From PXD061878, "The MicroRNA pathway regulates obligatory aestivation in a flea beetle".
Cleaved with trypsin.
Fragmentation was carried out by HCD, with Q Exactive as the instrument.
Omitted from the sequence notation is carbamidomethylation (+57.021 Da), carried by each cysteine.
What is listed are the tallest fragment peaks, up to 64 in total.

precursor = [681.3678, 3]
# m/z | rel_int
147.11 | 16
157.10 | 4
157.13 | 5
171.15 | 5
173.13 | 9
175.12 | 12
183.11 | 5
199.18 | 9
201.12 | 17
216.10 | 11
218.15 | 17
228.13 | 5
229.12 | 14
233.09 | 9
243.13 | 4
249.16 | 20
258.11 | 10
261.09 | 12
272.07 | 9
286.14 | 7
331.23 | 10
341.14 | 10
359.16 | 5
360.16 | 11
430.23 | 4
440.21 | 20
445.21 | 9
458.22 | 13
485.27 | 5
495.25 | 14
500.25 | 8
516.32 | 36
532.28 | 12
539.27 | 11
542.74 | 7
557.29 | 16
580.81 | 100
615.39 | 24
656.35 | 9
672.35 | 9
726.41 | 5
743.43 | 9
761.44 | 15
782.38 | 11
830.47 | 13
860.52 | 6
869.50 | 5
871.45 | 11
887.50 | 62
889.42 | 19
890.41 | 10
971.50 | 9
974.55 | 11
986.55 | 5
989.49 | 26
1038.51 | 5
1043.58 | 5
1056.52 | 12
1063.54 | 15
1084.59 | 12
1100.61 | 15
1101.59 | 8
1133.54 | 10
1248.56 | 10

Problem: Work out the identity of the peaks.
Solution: {"y1": 147.11, "y2": 218.15, "y3": 331.23, "y5": 516.32, "y6": 615.39, "y8": 830.47, "y9": 887.50, "y10": 986.55, "y11": 1043.58, "y12": 1100.61, "b3": 258.11, "b4": 359.16, "b5": 458.22, "b6": 557.29, "b7": 656.35, "b10": 871.45, "b13": 1056.52, "y2-NH3": 201.12, "y7-NH3": 726.41, "y9-H2O": 869.50, "y10-NH3(2+)": 485.27, "b4-H2O": 341.14, "b5-H2O": 440.21, "b6-H2O": 539.27, "b13-H2O": 1038.51, "a5": 430.23, "int(GV)": 157.10, "int(SQ)": 216.10, "int(QV)": 228.13}

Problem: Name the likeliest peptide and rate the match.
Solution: AGETVVVSGAAGGVGSQVGQIAK
Posterior probability: 99%

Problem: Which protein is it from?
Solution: Prostaglandin reductase 1 (PSYICH_LOCUS10898, A0A9P0D6N1), residues 149 to 171.

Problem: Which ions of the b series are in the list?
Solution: b3, b4, b5, b6, b7, b10 and b13.

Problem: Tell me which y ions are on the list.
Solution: y1, y2, y3, y5, y6, y8, y9, y10, y11 and y12.